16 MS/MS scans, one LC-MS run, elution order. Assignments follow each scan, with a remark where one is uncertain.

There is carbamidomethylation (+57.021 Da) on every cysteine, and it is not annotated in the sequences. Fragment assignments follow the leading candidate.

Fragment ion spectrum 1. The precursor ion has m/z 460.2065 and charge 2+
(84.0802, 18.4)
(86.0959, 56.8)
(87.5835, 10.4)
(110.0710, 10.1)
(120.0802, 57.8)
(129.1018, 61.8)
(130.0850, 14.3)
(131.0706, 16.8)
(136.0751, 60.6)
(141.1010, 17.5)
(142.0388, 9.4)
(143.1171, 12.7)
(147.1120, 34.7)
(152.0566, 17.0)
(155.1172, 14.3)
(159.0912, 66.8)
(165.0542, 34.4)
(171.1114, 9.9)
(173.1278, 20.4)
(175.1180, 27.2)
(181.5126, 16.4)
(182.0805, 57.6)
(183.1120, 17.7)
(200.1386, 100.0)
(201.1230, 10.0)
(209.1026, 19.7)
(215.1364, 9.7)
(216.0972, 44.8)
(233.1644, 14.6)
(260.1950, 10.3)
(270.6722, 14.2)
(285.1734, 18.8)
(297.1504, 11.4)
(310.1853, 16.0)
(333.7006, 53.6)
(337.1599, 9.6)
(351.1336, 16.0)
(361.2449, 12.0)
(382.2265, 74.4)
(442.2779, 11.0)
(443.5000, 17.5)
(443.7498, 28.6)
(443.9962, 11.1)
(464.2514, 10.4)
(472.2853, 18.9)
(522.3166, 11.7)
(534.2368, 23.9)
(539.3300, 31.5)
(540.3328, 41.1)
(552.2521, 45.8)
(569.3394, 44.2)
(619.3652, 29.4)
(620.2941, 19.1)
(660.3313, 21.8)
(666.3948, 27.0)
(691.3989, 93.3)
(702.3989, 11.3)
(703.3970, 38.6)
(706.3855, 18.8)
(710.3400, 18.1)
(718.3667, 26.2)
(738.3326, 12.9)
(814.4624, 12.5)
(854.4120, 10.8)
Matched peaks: 159.09 [immonium W], 136.08 [immonium Y], 182.08 [y_1+], 552.25 [b_6+], 534.24 [b_6-H2O+], 209.10 [b_2+], 738.33 [b_7+], 110.07 [immonium H], 337.16 [b_3+]
Putative IDs:
- HAQGGTWY (speculative, 35%)

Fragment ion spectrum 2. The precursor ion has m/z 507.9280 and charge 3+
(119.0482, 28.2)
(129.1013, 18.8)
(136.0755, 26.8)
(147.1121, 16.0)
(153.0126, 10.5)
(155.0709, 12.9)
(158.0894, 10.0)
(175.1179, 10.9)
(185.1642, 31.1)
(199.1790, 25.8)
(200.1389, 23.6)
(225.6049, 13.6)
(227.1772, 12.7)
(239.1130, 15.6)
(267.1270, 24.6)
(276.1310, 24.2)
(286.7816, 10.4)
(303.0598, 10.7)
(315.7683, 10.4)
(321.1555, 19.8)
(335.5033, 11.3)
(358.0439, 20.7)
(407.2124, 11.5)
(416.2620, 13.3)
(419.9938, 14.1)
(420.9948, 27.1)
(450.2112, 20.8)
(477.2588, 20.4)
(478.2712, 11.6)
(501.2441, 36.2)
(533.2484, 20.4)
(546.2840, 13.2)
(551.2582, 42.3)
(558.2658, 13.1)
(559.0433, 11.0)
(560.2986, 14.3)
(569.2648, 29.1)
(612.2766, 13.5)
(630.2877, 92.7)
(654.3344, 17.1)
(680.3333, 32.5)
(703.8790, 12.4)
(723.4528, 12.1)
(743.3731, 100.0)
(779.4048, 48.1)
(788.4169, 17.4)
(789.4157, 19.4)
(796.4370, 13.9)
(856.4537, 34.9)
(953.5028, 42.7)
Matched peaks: 743.37 [y_5+], 630.29 [y_4+], 779.40 [b_7+], 953.50 [y_7+], 551.26 [b_5-H2O+], 501.24 [y_3+], 856.45 [y_6+], 569.26 [b_5+], 136.08 [immonium Y], 276.13 [b_5-H2O++], 450.21 [b_4-H2O+], 477.26 [y_7++], 321.16 [y_2-NH3+], 239.11 [b_2+], 225.60 [b_4-H2O++], 612.28 [y_4-H2O+], 175.12 [y_1+], 158.09 [y_1-NH3+]
Putative IDs:
- HTQTTPLIEYYR (firm, 99%)
Monoisotopic mass: 1520.7623 Da
Precursor mass error: -0.1 ppm
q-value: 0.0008
Species: Homo sapiens

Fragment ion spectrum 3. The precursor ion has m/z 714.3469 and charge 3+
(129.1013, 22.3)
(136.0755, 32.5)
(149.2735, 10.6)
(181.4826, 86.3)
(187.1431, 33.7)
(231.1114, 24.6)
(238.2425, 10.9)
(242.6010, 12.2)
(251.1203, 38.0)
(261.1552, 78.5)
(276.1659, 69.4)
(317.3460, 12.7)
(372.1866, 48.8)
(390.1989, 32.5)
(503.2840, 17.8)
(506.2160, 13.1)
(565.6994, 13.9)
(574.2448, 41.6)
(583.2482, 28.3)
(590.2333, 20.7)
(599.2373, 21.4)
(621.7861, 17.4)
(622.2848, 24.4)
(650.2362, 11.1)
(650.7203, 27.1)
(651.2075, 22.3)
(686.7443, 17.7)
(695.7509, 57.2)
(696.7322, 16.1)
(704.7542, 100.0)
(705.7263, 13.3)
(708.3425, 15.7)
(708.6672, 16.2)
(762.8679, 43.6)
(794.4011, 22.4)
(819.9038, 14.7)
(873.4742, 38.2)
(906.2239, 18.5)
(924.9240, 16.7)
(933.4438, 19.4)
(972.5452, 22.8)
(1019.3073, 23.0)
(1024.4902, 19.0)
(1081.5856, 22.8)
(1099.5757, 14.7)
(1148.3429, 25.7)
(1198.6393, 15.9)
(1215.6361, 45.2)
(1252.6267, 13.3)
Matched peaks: 276.17 [y_2+], 762.87 [y_13++], 136.08 [immonium Y], 933.44 [b_16++], 1024.49 [y_8+], 924.92 [b_16-NH3++], 708.67 [parent-NH3+++], 708.34 [parent-H2O+++], 1252.63 [y_10+], 506.22 [y_4+]
Putative IDs:
- QFNNLGNTDINYIKDDTR (fair, 70%)

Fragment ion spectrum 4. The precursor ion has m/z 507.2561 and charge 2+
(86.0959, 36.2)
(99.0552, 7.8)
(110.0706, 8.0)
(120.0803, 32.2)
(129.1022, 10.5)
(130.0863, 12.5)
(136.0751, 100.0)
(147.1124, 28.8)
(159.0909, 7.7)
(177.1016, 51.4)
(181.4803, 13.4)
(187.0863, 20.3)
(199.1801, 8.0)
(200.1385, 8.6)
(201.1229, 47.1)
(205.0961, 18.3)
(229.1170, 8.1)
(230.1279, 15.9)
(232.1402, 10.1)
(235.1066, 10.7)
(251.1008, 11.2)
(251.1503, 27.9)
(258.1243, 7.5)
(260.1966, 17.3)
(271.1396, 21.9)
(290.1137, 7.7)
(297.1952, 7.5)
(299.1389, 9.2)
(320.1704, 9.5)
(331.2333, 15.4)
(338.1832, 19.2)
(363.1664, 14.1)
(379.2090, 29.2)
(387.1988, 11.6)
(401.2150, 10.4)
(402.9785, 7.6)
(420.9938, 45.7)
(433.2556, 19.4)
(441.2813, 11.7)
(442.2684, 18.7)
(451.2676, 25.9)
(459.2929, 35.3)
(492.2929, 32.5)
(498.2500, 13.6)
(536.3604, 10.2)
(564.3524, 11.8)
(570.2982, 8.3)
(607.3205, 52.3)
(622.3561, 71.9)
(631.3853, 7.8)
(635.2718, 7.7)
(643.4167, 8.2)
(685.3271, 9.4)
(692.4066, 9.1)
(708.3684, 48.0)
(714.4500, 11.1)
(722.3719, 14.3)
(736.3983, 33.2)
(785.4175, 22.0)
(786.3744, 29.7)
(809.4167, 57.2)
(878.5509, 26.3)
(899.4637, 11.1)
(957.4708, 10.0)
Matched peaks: 809.42 [y_7+], 607.32 [y_5+], 177.10 [a_2+], 708.37 [y_6+], 86.10 [immonium L/I], 492.29 [y_4+], 120.08 [immonium F], 379.21 [y_3+], 187.09 [b_2-H2O+], 205.10 [b_2+], 498.25 [parent-H2O++], 232.14 [y_2+]
Putative IDs:
- GFTTDLFGR (firm, 99%)
Monoisotopic mass: 1012.4978 Da
Precursor mass error: -0.1 ppm
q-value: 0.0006
Species: Homo sapiens

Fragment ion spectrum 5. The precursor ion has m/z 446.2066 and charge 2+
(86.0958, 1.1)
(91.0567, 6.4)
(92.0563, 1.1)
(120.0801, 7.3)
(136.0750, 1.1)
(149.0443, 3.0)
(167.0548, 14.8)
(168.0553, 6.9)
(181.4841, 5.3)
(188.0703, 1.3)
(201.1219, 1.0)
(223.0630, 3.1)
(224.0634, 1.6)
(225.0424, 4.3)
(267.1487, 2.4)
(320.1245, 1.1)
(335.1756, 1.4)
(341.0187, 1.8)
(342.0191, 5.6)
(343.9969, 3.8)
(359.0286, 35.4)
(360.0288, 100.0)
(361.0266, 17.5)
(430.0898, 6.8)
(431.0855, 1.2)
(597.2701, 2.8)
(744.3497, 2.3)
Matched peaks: 120.08 [immonium F], 597.27 [y_5+], 267.15 [a_2+], 744.35 [y_6+], 335.18 [y_3+]
Putative IDs:
- FFFDGMK (fair, 65%)

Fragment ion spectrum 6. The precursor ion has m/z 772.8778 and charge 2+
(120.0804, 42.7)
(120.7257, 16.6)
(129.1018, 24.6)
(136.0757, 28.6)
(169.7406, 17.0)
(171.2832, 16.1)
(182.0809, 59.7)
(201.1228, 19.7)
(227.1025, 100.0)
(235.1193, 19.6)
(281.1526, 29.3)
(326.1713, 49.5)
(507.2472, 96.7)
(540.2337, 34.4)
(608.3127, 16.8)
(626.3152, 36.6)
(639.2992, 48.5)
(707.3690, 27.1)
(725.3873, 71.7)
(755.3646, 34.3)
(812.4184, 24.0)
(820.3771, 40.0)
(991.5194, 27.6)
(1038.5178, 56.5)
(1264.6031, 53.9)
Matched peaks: 227.10 [int(PE)], 507.25 [y_4+], 725.39 [b_7+], 182.08 [y_1+], 1038.52 [b_10+], 1264.60 [b_12+], 326.17 [int(PEV)], 820.38 [y_7+], 626.32 [b_6+], 281.15 [y_2+], 136.08 [immonium Y], 707.37 [b_7-H2O+], 812.42 [b_8+], 608.31 [b_6-H2O+]
Putative IDs:
- GPTEQLVSPEPEVY (good, 90%)
Monoisotopic mass: 1543.7406 Da
Precursor mass error: +0.3 ppm
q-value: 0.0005
Species: Homo sapiens

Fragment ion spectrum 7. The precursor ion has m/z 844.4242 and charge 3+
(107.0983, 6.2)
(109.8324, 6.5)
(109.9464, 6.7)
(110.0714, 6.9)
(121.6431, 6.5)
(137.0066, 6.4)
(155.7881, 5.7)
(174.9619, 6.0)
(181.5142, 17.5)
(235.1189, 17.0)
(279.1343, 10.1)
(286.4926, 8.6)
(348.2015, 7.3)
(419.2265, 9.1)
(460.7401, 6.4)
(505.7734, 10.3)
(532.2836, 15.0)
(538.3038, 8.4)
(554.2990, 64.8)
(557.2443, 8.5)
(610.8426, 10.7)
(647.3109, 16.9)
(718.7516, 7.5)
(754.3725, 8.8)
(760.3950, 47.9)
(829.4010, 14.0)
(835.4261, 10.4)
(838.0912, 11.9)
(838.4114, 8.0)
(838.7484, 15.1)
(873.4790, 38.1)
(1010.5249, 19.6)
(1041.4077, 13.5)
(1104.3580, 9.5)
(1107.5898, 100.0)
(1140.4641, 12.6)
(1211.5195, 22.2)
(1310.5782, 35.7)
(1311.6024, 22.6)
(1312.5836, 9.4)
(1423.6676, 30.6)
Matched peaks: 1107.59 [y_9+], 554.30 [y_9++], 838.75 [parent-NH3+++], 610.84 [y_10++], 505.77 [y_8++], 838.41 [parent-H2O+++], 348.20 [int(LPH)], 110.07 [immonium H]
Putative IDs:
- WDKQLCEFFGIPM[Oxidation]EILPHVR (tentative, 60%)

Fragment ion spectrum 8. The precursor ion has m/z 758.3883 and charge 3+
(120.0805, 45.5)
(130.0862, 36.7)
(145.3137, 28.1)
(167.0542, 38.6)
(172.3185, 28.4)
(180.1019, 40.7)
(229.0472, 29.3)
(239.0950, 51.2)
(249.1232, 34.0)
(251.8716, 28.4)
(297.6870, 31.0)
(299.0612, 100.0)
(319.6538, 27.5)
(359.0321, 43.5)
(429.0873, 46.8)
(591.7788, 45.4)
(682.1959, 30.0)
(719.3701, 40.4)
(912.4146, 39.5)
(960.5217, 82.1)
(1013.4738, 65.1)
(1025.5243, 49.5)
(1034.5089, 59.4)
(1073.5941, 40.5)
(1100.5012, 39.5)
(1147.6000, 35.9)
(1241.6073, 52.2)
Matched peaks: 1013.47 [b_9+], 1034.51 [y_9+], 719.37 [y_6+], 1147.60 [y_10+]
Putative IDs:
- EWRPGSTAQILSDLDLTSQR (tentative, 60%)

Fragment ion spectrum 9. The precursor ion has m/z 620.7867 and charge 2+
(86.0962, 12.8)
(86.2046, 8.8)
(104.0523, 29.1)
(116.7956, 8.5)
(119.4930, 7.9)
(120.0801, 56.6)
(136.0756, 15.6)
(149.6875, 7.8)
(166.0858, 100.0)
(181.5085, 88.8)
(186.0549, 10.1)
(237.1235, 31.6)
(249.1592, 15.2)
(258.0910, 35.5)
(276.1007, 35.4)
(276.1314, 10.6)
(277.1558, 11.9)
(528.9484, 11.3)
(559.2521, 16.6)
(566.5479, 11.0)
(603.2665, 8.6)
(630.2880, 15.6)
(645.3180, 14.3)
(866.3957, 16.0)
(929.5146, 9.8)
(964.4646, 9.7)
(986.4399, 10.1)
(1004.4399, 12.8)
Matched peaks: 166.09 [y_1+], 120.08 [immonium F], 258.09 [b_3-H2O+], 276.10 [b_3+], 237.12 [y_2+], 104.05 [immonium M], 866.40 [y_8+], 1004.44 [b_10+], 276.13 [int(FQ)], 986.44 [b_10-H2O+]
Putative IDs:
- GSMVGPFQEAAF (good, 85%)
Monoisotopic mass: 1239.5594 Da
Precursor mass error: -0.5 ppm
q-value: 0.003
Species: Homo sapiens

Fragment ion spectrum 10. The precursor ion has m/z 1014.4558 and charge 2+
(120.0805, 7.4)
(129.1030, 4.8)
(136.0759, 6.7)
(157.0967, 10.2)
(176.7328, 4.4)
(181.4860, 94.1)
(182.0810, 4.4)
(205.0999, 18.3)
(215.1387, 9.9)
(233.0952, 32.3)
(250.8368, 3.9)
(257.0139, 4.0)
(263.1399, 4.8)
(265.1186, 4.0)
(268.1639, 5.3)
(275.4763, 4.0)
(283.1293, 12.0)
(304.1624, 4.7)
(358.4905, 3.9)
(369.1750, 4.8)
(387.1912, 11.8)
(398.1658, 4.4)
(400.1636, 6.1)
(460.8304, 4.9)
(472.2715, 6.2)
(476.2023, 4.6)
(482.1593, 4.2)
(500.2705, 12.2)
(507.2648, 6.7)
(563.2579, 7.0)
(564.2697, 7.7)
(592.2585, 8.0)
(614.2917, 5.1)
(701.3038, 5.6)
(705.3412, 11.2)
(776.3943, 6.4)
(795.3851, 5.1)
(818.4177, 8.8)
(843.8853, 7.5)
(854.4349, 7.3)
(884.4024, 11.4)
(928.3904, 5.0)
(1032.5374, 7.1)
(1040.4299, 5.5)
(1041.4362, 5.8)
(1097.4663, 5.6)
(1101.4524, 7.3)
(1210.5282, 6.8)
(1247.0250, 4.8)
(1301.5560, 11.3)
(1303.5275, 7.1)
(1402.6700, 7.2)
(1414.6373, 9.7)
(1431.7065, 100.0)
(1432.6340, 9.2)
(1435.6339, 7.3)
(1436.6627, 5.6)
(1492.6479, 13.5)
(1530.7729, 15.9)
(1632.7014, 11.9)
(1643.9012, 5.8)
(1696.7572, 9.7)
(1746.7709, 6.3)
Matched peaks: 233.10 [b_2+], 205.10 [a_2+], 1492.65 [y_13+], 283.13 [y_2+], 1632.70 [b_15+], 1696.76 [y_15+], 1432.63 [b_13+], 120.08 [immonium F], 1435.63 [y_12+], 136.08 [immonium Y], 400.16 [int(DHF)], 182.08 [y_1+], 265.12 [y_2-H2O+]
Putative IDs:
- TMVGFGPEDDHFVAELTY (good, 90%)
Monoisotopic mass: 2026.8982 Da
Precursor mass error: -0.6 ppm
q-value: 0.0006
Species: Homo sapiens

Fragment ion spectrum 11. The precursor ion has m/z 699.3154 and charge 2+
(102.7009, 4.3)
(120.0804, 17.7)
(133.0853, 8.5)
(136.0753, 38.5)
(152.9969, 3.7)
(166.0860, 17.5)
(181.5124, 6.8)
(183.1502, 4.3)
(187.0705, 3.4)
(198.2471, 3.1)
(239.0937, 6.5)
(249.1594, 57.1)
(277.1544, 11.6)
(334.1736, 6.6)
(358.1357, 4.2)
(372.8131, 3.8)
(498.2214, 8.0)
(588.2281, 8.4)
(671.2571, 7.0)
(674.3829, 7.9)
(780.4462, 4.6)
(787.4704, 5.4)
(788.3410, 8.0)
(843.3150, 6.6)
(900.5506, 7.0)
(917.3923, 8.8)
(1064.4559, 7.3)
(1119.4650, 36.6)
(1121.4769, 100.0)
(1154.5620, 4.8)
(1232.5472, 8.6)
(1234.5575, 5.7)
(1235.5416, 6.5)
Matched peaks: nothing assigned
Putative IDs: none found

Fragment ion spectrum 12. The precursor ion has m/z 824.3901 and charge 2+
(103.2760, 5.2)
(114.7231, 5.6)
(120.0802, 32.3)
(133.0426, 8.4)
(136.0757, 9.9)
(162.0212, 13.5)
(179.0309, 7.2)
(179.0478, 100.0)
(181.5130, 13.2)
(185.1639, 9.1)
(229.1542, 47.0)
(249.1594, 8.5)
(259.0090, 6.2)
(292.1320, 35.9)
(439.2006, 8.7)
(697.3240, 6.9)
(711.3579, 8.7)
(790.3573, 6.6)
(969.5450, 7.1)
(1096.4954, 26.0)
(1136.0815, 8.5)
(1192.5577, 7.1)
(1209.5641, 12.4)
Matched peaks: 179.05 [y_1+], 292.13 [y_2+], 120.08 [immonium F], 1096.50 [b_10+], 1209.56 [b_11+], 136.08 [immonium Y], 439.20 [y_3+], 249.16 [a_2+], 133.04 [immonium C(cam)], 1192.56 [b_11-NH3+]
Putative IDs:
- YIGFETVNGDIFIC (good, 90%)
Monoisotopic mass: 1646.7650 Da
Precursor mass error: +0.4 ppm
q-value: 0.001
Species: Homo sapiens

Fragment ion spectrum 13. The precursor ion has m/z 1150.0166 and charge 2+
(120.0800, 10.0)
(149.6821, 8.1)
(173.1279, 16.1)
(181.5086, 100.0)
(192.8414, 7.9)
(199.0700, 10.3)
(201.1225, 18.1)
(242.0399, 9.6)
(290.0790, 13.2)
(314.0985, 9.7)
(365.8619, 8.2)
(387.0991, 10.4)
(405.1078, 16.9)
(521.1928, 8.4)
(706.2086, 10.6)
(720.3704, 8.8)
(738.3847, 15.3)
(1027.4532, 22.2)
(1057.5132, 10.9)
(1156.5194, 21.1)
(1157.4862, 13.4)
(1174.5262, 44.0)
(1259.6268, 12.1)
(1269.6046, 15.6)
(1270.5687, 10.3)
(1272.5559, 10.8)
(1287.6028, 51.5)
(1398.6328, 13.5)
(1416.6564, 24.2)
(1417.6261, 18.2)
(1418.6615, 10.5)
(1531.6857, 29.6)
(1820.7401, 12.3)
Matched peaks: 1287.60 [b_11+], 1174.53 [b_10+], 1531.69 [b_13+], 1416.66 [b_12+], 1027.45 [b_9+], 1156.52 [b_10-H2O+], 201.12 [int(LS)], 405.11 [int(EDC)], 173.13 [int(LS-CO)], 1269.60 [b_11-H2O+], 738.38 [b_7+], 1398.63 [b_12-H2O+], 1820.74 [b_15+], 387.10 [int(EDC-H2O)], 120.08 [immonium F], 720.37 [b_7-H2O+]
Putative IDs:
- ETGLSHLCEFIEDCEFTVL (good, 90%)
Monoisotopic mass: 2298.0184 Da
Precursor mass error: +0.1 ppm
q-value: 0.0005
Species: Homo sapiens

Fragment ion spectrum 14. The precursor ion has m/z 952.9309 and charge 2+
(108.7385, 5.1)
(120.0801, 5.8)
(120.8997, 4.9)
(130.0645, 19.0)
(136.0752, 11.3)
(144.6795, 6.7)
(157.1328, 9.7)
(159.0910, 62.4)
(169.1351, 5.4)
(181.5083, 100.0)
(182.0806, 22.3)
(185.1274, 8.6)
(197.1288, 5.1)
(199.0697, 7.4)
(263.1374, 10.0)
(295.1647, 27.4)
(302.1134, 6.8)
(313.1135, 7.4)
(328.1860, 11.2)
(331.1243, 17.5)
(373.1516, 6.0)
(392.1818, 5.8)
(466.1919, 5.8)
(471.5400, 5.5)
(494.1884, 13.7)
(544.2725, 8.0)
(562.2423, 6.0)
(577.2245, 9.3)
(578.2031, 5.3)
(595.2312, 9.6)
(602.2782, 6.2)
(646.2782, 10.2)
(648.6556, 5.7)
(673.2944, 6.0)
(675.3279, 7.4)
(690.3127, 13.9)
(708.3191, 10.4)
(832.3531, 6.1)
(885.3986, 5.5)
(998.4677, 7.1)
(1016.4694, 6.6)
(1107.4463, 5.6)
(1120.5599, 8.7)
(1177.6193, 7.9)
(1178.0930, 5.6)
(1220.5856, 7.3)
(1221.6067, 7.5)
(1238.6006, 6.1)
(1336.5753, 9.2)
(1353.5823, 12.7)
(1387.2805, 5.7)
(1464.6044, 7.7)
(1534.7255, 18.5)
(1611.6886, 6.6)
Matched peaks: 159.09 [immonium W], 295.16 [y_2+], 182.08 [y_1+], 331.12 [b_3+], 690.31 [b_6-H2O+], 494.19 [b_4+], 1353.58 [b_12+], 136.08 [immonium Y], 708.32 [b_6+], 595.23 [b_5+], 577.22 [b_5-H2O+], 199.07 [b_2-H2O+], 313.11 [b_3-H2O+], 373.15 [int(DWA)], 466.19 [a_4+], 1107.45 [b_10-H2O+], 578.20 [b_5-NH3+]
Putative IDs:
- DTNYTLNTDSLDWALY (good, 90%)
Monoisotopic mass: 1903.8476 Da
Precursor mass error: -0.2 ppm
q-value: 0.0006
Species: Homo sapiens

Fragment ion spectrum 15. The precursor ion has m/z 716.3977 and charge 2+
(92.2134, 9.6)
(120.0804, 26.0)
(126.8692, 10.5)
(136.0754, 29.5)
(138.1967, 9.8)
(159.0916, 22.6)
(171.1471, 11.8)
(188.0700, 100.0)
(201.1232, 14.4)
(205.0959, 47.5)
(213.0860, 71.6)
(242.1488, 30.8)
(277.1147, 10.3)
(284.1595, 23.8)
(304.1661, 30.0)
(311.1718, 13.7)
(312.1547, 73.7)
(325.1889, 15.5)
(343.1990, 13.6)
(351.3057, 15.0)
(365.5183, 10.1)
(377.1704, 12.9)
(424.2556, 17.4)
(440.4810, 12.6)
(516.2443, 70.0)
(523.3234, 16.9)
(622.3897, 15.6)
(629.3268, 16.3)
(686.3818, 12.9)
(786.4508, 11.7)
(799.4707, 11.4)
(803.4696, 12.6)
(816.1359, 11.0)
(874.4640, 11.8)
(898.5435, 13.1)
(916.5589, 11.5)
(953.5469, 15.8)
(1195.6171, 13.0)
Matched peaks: 312.15 [int(PDV)], 213.09 [int(PD)], 516.24 [y_4+], 205.10 [y_1+], 242.15 [b_2+], 304.17 [y_2+], 136.08 [immonium Y], 159.09 [immonium W], 424.26 [b_4-H2O+], 523.32 [b_5-H2O+], 629.33 [y_5+], 622.39 [b_6-H2O+], 325.19 [b_3-H2O+], 201.12 [int(TV)], 343.20 [b_3+], 898.54 [b_8-H2O+], 803.47 [b_7+], 786.45 [b_7-NH3+], 916.56 [b_8+]
Putative IDs:
- LQTVVVYLPDVW (firm, 99%)
Monoisotopic mass: 1430.7810 Da
Precursor mass error: -0.1 ppm
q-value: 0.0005
Species: Homo sapiens

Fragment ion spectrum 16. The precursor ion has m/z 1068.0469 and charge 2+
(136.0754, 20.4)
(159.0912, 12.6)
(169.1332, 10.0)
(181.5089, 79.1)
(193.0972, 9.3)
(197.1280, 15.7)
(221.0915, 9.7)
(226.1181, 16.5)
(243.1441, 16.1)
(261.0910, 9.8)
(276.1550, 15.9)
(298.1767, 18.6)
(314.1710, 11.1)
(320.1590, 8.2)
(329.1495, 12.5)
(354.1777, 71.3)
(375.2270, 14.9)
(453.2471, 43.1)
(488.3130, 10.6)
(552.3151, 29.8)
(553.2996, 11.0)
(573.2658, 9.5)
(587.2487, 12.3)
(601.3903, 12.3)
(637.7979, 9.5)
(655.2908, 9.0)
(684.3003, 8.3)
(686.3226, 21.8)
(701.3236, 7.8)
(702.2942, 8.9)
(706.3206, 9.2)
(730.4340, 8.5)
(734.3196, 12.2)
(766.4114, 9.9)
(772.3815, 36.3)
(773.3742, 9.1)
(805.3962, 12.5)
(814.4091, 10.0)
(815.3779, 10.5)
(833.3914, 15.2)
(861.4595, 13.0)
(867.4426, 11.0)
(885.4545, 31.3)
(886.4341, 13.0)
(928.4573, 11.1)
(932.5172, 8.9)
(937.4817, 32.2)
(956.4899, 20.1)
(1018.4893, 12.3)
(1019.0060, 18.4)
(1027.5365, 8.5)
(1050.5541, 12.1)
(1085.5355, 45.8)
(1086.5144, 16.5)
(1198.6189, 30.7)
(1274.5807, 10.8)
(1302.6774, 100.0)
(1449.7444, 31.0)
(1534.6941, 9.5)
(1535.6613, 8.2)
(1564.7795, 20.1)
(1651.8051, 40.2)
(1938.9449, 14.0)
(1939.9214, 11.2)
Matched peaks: 1085.54 [b_10+], 937.48 [y_8+], 885.45 [b_8+], 1198.62 [b_11+], 136.08 [immonium Y], 956.49 [b_9+], 329.15 [y_2+], 1050.55 [y_9+], 314.17 [b_3+], 867.44 [b_8-H2O+], 655.29 [b_6-H2O+]
Putative IDs:
- EALAQCVLAEIPQQVVGYF (good, 90%)
Monoisotopic mass: 2134.0769 Da
Precursor mass error: +1.1 ppm
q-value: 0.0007
Species: Homo sapiens

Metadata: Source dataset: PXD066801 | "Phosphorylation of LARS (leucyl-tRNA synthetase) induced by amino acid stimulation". The sample originates from Homo sapiens. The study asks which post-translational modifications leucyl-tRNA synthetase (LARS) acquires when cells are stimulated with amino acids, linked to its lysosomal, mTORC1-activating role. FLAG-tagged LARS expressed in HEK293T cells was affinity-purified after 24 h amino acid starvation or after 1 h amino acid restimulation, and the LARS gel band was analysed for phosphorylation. Sample conditions: strain: HEK293T; material: cells; genotype: overexpression of FLAG-tagged LARS; extract: anti-FLAG affinity purification, in-gel digest of LARS band. enzyme=trypsin. Instrument | Orbitrap Eclipse.